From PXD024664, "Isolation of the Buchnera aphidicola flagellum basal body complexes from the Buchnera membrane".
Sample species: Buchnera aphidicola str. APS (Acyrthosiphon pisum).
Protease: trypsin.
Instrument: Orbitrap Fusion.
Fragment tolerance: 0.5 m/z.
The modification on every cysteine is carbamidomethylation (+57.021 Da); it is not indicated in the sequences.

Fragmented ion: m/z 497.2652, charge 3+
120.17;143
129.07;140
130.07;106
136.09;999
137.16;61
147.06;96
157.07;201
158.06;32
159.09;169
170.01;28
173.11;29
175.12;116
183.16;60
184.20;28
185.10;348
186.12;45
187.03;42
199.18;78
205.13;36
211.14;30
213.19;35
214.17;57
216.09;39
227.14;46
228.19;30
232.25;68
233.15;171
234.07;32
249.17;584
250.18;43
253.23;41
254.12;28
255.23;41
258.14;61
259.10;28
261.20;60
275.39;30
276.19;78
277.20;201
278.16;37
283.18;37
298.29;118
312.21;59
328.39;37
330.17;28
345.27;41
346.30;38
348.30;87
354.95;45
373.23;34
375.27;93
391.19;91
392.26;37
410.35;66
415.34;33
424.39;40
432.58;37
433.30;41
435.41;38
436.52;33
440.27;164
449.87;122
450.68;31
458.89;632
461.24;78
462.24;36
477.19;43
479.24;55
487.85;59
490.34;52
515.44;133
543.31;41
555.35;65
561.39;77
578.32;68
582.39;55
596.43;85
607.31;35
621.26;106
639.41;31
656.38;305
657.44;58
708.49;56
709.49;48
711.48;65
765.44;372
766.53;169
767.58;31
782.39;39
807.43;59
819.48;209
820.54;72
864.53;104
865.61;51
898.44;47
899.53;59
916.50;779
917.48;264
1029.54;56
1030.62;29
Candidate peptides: {"YLALLPYTDQHR": "high"}
Modified residues: none
Theoretical neutral mass: 1488.7725 Da
Bonds covered: 10 of 11
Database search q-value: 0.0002
Neutral mass: 1488.774 Da
Order taken from the database: Y1-L2
Fragment assignments:
- 175.12: y1
- 312.21: y2
- 440.27: y3
- 555.35: y4
- 656.38: y5
- 819.48: y6
- 916.50: y7
- 458.89: y7²⁺
- 1029.54: y8
- 515.44: y8²⁺
- 277.20: b2
- 348.30: b3
- 461.24: b4
- 449.87: y7-H2O²⁺
- 249.17: a2
- 157.07: y1-H2O or y2²⁺
- 136.09: imm Y
- 657.44: y5 M+1
- 820.54: y6 M+1
- 917.48: y7 M+1
- 1030.62: y8 M+1